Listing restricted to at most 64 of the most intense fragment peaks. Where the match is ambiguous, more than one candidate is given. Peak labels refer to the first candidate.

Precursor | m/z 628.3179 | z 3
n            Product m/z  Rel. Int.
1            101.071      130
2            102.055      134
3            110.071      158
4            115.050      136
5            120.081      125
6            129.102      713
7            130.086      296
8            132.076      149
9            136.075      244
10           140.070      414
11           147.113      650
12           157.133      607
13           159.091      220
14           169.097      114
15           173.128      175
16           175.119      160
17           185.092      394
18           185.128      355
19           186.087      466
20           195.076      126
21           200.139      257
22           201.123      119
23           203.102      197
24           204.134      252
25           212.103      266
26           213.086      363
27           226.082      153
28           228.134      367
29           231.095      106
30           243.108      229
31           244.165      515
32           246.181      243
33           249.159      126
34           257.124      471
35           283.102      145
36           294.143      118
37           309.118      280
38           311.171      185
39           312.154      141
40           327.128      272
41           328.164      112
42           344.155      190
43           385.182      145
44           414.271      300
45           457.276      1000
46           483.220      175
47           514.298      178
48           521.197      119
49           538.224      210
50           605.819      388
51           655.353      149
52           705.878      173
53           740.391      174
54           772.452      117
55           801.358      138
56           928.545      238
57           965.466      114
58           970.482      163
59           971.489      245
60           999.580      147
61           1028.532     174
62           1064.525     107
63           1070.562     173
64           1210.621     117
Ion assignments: 147.113 -> y1; 246.181 -> y2; 457.276 -> y4; 514.298 -> y5; 740.391 -> y7; 1210.621 -> y10; 605.819 -> y10^2; 655.353 -> y11^2; 705.878 -> y12^2; 231.095 -> b2; 129.102 -> y1-H2O; 130.086 -> y1-NH3; 213.086 -> b2-H2O; 327.128 -> b3-H2O; 102.055 -> a1; 203.102 -> a2; 311.171 -> int PNV; 344.155 -> int TNQ; 101.071 -> immonium Q; 159.091 -> immonium W
What it could be:
* ETNQTVWQRPEGPNVK [0.99]
Formula: C81H127N25O27 | Error: -0.8 ppm | Bonds covered: 9 of 15 | Residues the ladder does not order: E1-T2, N3-Q4, W7-R9, P10-E11, P13-N14

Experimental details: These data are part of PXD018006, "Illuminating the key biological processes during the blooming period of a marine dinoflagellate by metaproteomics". Material from Prorocentrum donghaiense was analysed. Sample conditions: material: cells (field phytoplankton); setting: coastal sea, dinoflagellate bloom area; extract: tryptic peptides, high-pH reversed-phase fraction. The proteins had been digested by trypsin. Spectra were acquired by HCD fragmentation; the instrument was Q Exactive HF.